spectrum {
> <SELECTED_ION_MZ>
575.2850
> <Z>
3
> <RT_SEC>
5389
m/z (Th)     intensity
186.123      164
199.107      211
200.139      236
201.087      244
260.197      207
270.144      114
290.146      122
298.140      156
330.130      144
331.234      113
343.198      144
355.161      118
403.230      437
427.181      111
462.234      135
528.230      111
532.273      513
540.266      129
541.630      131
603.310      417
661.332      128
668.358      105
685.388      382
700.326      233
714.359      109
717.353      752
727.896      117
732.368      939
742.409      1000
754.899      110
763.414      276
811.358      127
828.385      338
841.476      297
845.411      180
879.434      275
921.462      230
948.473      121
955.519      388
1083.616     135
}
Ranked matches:
- KPFNSSAFQNAELDR, near certain, 99%
PTMs: none
Molecular formula: C75H114N22O25
Calculated mass: 1722.8325 Da
Source protein: Peptide ABC transporter, periplasmic peptide-binding protein, putative (CT1420, Q8KCJ8)
Taxon: Chlorobaculum tepidum
Neutral mass: 1722.833 Da
Fragment annotation: int. AE 201.087, y2 290.146, y3 403.230, y4 532.273, y5 603.310, b6 661.332, y6-NH3 700.326, b7-H2O 714.359, y6 717.353, b7 732.368, y7-NH3 828.385, y7 845.411, b8 879.434
Looks chimeric with: TPAEELKNVGPEQALK (3+), giving b2 199.107, y2 260.197, b3 270.144, y3 331.234, b5 528.230, y6 685.388, y7 742.409, y8 841.476, y9 955.519, y10 1083.616

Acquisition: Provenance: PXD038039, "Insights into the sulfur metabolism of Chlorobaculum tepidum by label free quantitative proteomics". The sample was sourced from Chlorobaculum tepidum TLS. Sample conditions: material: whole cell lysate; time: 40 hours post incubation. Protease: trypsin. Spectra were acquired by HCD fragmentation.